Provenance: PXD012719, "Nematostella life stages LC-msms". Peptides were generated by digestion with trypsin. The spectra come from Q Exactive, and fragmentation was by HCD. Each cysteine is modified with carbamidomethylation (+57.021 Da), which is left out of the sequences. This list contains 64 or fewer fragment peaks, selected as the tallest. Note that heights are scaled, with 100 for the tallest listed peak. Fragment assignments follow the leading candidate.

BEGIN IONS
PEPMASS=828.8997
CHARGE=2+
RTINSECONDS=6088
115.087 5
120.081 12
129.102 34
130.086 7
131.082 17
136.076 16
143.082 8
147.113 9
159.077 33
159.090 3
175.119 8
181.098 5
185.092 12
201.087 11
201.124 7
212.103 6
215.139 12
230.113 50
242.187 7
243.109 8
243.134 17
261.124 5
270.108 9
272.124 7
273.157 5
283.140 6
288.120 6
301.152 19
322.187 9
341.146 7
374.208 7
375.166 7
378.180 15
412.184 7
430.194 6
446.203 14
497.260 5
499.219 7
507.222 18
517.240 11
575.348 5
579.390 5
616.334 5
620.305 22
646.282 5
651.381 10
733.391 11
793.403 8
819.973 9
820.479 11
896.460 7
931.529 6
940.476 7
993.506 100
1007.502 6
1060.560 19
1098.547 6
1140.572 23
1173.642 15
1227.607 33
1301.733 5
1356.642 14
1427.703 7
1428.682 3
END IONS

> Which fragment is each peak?
mz,ion
147.113,y1
378.180,y3
507.222,y4
620.305,y5
733.391,y6
896.460,y7
993.506,y8
497.260,y8(2+)
1140.572,y9
1227.607,y10
1356.642,y11
1427.703,y12
159.077,b2
230.113,b3
301.152,b4
430.194,b5
129.102,y1-H2O
130.086,y1-NH3
201.124,y2-NH3
212.103,b3-H2O
283.140,b4-H2O
412.184,b5-H2O
499.219,b6-H2O
646.282,b7-H2O
131.082,a2
273.157,a4
115.087,int. AA-CO
143.082,int. AA
201.087,int. AE
261.124,int. PY
270.108,int. AES-H2O
272.124,int. AAE
288.120,int. AES
374.208,int. PYL
616.334,int. PYLLE
120.081,Imm-F
136.076,Imm-Y

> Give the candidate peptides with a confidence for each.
{"SAAAESFPYLLECAK": 0.99}
Probable co-eluting peptide: ELIKLEQEVSLLSR, 2+, precursor 828.98. Ions: y1 175.119, b2 243.134, y5 575.348, y9 1060.560, y10 1173.642, y11 1301.733